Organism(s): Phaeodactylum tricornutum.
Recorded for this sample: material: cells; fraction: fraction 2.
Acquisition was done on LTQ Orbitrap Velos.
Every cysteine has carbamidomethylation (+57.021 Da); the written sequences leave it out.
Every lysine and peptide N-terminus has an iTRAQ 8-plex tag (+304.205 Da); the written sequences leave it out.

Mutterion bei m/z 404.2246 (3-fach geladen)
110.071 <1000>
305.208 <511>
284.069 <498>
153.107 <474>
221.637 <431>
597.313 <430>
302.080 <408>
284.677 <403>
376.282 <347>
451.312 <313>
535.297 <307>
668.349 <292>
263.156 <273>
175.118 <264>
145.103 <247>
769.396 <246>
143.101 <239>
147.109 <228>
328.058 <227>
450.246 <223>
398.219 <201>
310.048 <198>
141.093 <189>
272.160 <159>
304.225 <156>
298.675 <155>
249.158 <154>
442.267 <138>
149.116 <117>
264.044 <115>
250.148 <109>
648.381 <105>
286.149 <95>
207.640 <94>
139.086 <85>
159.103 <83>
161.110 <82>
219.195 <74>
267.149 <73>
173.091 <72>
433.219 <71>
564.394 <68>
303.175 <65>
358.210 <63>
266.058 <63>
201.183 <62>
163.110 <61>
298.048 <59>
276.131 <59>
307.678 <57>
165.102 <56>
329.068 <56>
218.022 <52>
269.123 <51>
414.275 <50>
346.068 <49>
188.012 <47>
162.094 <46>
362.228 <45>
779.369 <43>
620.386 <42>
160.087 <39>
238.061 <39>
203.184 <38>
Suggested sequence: HTAFFQR
Confidence in the match: 99%
Modified residues: only the fixed ones
Formula: C49[13C]7H83N16[15N]O13
Theoretical neutral mass: 1209.6561 Da
Share of listed intensity explained: 42%
Precursor neutral mass: 1209.652 Da
Assignments: {"imm(H)": 110.071, "tag ion": 305.208, "b1^2+": 221.637, "y4": 597.313, "y5": 668.349, "b2-H2O^2+": 263.156, "y1": 175.118, "y6": 769.396, "y3": 450.246, "prec-H2O^3+": 398.219, "b2^2+": 272.160, "b3-H2O^2+": 298.675, "b1": 442.267, "y2-NH3": 286.149, "y3-NH3": 433.219, "y2": 303.175, "b3^2+": 307.678, "a1": 414.275}